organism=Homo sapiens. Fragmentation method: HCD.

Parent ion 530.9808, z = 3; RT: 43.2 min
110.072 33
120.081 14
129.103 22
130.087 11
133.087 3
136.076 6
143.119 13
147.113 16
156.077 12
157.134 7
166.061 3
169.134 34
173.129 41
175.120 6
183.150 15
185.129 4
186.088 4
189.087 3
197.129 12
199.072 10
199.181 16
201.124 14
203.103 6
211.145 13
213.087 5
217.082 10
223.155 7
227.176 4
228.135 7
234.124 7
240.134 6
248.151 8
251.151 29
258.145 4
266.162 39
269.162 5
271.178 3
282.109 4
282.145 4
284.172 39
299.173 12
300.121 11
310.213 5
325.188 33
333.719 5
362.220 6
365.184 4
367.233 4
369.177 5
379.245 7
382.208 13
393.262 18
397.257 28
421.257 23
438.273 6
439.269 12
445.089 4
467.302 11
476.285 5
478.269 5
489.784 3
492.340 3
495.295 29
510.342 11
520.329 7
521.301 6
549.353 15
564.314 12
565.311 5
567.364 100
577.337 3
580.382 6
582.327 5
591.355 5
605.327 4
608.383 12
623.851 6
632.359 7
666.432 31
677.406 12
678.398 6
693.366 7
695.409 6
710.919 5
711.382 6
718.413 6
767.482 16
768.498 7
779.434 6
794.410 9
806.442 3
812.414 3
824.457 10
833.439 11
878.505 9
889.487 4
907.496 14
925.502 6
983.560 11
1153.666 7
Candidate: LPVQGLSETVGILHK
Posterior probability: 90%
Other contenders: PLVQGLSETVGILHK (prob. 10%)
The peaks leave doubt about the order of one residue pair.
Modified residues: none
Molecular formula: C72H123N19O21
Protein match: GRAM domain-containing protein 2B (GRAMD2B, Q96HH9)
Protein positions: 320-334
Residues the ladder does not order: L1-P2
Annotation (first sequence):
imm H: 110.072
y1-H2O: 129.103
y1-NH3: 130.087
y1: 147.113
internal PV-CO: 169.134
internal LS-CO: 173.129
a2: 183.150
internal QG: 186.088
internal SE-CO: 189.087
internal PV: 197.129
internal SE-H2O: 199.072
internal IL-CO: 199.181
internal LS: 201.124
b2: 211.145
internal SE: 217.082
internal LH-CO: 223.155
internal IL: 227.176
internal VQ: 228.135
internal GLS-H2O: 240.134
internal LH: 251.151
internal GLS: 258.145
y2-H2O: 266.162
y2: 284.172
internal QGL: 299.173
b3: 310.213
internal PVQ: 325.188
y6++: 333.719
y3-H2O: 379.245
internal PVQG: 382.208
y3: 397.257
internal GILH: 421.257
b4: 438.273
a5: 467.302
b5-NH3: 478.269
b5: 495.295
y4: 510.342
y5: 567.364
y11++: 577.337
a6: 580.382
internal PVQGLS: 582.327
b6-NH3: 591.355
b6: 608.383
y12-H2O++: 632.359
y6: 666.432
b7-H2O: 677.406
b7: 695.409
y7: 767.482
b8-H2O: 806.442
b8: 824.457
y8-H2O: 878.505
b9-H2O: 907.496
b9: 925.502
y9: 983.560
y11: 1153.666